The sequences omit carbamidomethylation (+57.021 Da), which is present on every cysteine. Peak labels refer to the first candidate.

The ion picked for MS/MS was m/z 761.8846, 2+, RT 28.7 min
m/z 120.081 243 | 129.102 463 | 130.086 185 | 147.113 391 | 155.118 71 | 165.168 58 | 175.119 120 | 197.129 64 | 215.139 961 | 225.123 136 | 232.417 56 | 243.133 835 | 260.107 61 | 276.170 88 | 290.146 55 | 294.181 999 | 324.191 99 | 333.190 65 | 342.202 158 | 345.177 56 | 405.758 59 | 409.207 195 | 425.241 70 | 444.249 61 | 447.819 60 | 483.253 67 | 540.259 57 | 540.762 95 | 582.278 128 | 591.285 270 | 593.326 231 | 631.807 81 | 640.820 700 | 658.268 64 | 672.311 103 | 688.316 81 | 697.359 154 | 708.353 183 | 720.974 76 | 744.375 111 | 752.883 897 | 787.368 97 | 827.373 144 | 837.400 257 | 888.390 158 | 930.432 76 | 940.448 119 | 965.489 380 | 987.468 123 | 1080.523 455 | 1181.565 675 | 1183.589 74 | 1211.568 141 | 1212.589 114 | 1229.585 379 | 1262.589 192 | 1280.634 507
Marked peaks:
  147.113 y1 +K
  294.181 y2 +F
  409.207 y3 +D
  593.326 y5 +AL
  708.353 y6 +D
  837.400 y7 +E
  965.489 y8 +K
  483.253 y8^2
  1080.523 y9 +D
  540.762 y9^2
  1181.565 y10 +T
  591.285 y10^2
  1280.634 y11 +V
  640.820 y11^2
  697.359 y12^2 +I
  243.133 b2 +EI
  342.202 b3 +V
  930.432 b8
  1229.585 b11 +ALD
  129.102 y1-18
  130.086 y1-17
  276.170 y2-18
  582.278 y10-18^2
  631.807 y11-18^2
  225.123 b2-18
  324.191 b3-18
  425.241 b4-18
  540.259 b5-18
  1211.568 b11-18
  215.139 a2
  752.883 parent-18^2
  345.177 int(TDK)
  120.081 F immonium
Call: EIVTDKEDALDFK
Match probability: 0.99
PTMs: none | Chemical formula: C67H107N15O25 | Theoretical neutral mass: 1521.7563 Da | Precursor error: -1.1 ppm | Explained intensity: 83% | Protein match: Cyclin-dependent kinase 13 (CDK13, Q14004) | Protein positions: 769-781 | Precursor neutral mass: 1521.755 Da

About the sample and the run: The biological material was derived from Homo sapiens. Recorded for this sample: material: cell lysate affinity pull-down. Protein cleavage by trypsin. Spectra from Q Exactive Plus, fragmentation method HCD.